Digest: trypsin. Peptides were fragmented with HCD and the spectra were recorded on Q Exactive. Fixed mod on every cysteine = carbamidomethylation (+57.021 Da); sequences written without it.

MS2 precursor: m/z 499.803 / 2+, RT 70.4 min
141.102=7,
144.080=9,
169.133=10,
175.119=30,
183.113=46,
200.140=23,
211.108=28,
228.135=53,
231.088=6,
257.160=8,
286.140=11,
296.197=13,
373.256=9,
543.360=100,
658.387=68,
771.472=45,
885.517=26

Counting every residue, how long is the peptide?
9 residues.

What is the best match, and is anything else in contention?
LNLDGLVVR (near certain, 99%)

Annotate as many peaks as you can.
y1 175.119
a2 200.140
b2-NH3 211.108
b2 228.135
y2-NH3 257.160
internal LDG 286.140
y3 373.256
y5 543.360
y6 658.387
y7 771.472
y8 885.517